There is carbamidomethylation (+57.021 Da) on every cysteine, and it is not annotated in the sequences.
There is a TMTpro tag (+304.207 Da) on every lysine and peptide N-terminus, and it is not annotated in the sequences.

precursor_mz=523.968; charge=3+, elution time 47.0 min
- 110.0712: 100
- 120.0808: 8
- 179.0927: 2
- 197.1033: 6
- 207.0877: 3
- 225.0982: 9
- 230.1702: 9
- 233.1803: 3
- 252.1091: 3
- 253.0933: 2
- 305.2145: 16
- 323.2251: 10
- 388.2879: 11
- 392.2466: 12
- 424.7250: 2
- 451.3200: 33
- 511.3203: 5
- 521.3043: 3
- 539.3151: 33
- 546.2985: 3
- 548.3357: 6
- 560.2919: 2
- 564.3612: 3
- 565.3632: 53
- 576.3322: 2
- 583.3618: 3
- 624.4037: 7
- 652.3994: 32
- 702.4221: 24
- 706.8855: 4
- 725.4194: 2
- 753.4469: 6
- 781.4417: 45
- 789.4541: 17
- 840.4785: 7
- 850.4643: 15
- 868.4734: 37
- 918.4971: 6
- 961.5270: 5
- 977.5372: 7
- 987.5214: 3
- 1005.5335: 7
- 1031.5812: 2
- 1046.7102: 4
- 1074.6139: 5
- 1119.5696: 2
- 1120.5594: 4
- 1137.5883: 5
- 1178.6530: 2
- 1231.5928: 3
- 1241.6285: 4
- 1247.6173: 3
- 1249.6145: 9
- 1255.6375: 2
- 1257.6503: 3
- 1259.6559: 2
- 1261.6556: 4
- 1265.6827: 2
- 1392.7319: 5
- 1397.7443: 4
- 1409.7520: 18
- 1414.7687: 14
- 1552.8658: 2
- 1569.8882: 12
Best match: SFLESHNK
ID confidence: very strong
Competing matches: none in contention
Elemental formula: C58[13C]14H114N14[15N]4O20; Monoisotopic mass: 1568.8808 Da; Share of listed intensity explained: 77%; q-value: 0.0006; Organism: Rattus norvegicus; Precursor neutral mass: 1568.882 Da; Termini: one end was not made by the enzyme; Stretches of unproven order: none
Ion assignments: [(451.3200, "y1"), (565.3632, "y2"), (702.4221, "y3"), (789.4541, "y4"), (918.4971, "y5"), (1031.5812, "y6"), (1178.6530, "y7"), (392.2466, "b1"), (539.3151, "b2"), (652.3994, "b3"), (781.4417, "b4"), (868.4734, "b5"), (1005.5335, "b6"), (1119.5696, "b7"), (560.2919, "b7^2+"), (548.3357, "y2-17"), (521.3043, "b2-18"), (850.4643, "b5-18"), (987.5214, "b6-18"), (511.3203, "a2"), (624.4037, "a3"), (753.4469, "a4"), (840.4785, "a5"), (977.5372, "a6"), (1569.8882, "precursor"), (197.1033, "int. SH-28"), (207.0877, "int. SH-18"), (225.0982, "int. SH"), (252.1091, "int. HN"), (110.0712, "imm(H)"), (120.0808, "imm(F)"), (305.2145, "intact tag")]

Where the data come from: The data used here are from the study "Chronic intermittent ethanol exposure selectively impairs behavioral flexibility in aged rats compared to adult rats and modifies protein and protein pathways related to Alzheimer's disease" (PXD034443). The sample originates from Rattus norvegicus. Sample details: material: hippocampus; time: young adult (8 weeks old at start); tmt mix: ethanol gavage and water gavage rats; fraction: 8. Proteins were cut into peptides with trypsin. Spectrometer: Q Exactive HF.